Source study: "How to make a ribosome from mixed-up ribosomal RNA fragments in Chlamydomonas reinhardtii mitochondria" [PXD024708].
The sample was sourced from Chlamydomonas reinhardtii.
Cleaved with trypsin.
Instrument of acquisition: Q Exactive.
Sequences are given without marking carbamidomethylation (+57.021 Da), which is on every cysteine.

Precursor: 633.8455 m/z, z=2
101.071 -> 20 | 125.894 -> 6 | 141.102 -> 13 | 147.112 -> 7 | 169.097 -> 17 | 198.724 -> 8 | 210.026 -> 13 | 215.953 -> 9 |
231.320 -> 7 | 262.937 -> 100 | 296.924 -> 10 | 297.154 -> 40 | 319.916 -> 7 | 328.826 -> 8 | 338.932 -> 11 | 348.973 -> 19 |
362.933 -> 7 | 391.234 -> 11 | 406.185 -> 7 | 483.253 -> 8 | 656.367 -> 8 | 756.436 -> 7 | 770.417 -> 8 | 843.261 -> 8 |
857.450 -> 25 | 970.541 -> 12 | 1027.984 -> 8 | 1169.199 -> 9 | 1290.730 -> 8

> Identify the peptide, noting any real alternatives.
PAQISGGPPAPFK
Match confidence: almost certain, 99%
Also possible: none found

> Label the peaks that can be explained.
{"Imm-Q": 101.071, "a2": 141.102, "y1": 147.112, "b2": 169.097, "b3": 297.154, "y3": 391.234, "y6": 656.367, "y8": 770.417, "y9": 857.450, "y10": 970.541}

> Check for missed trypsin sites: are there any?
Missed cleavages: none.

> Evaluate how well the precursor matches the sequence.
Since the calculated m/z is 633.8457, the error works out to -0.3 ppm.

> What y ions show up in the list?
y1, y3, y6, y8, y9 and y10.

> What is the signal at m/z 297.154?
That peak, m/z 297.154, is b3: the first 3 residues (PAQ), charge 1+.